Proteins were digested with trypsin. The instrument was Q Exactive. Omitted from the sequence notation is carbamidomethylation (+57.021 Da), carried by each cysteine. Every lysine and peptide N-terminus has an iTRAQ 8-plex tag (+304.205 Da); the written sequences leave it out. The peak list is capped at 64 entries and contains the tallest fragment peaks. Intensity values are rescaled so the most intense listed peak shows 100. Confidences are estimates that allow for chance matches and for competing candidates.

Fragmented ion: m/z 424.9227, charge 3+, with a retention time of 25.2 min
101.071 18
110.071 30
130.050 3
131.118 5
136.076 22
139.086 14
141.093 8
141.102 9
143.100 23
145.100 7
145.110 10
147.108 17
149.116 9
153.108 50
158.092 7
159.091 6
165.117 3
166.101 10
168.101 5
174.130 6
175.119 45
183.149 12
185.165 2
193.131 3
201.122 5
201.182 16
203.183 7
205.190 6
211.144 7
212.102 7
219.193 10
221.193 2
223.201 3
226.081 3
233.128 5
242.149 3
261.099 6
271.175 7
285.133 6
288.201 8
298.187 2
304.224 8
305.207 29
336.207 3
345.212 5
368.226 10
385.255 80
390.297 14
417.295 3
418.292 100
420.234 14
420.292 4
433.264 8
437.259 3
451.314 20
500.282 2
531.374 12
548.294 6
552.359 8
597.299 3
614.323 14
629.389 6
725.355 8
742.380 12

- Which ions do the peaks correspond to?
  175.119 → y1
288.201 → y2
385.255 → y3
193.131 → y3²⁺
500.282 → y4
614.323 → y5
742.380 → y6
418.292 → b1
531.374 → b2
158.092 → y1-NH3
271.175 → y2-NH3
368.226 → y3-NH3
597.299 → y5-NH3
725.355 → y6-NH3
390.297 → a1
183.149 → internal PL-CO
211.144 → internal PL
242.149 → internal IQ
101.071 → imm. Q

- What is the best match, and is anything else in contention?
  IIQNDPLR
Probability correct: 99%
Next best: nothing close

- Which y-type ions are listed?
  y1, y2, y3, y4, y5 and y6.

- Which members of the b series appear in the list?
  b1 and b2.